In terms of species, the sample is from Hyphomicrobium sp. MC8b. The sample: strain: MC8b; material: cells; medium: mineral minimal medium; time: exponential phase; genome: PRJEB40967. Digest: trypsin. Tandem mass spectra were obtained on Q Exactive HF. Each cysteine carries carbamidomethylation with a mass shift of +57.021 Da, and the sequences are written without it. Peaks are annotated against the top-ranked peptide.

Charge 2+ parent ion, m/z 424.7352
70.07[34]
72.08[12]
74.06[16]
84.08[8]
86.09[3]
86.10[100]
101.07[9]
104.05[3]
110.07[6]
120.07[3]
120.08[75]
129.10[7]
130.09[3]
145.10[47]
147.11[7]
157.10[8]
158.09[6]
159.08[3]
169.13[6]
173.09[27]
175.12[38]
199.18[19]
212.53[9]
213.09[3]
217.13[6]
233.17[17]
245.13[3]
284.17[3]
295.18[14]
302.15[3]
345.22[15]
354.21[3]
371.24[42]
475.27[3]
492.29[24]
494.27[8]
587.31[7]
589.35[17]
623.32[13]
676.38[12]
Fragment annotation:
y1 +R: 175.12
y3 +GI: 345.22
y4 +F: 492.29
y5 +P: 589.35
y5(2+): 295.18
y6 +S: 676.38
b2 +TA: 173.09
y1-NH3: 158.09
y4-NH3: 475.27
a1: 74.06
a2: 145.10
internal AS: 159.08
internal PF-CO: 217.13
internal PF: 245.13
internal PFG: 302.15
imm(P): 70.07
imm(L/I): 86.10
imm(F): 120.08
ID: TASPFGIR
Match confidence: high, 98%
Calculated mass: 847.4552 Da
Error: +0.8 ppm
Intensity explained: 69%
Source protein: Pyruvate/2-oxoglutarate dehydrogenase complex, dihydrolipoamide dehydrogenase (E3) component (SAMN04488557_3608, A0A1I7NU82)
Residues: 77-84
Observed mass: 847.456 Da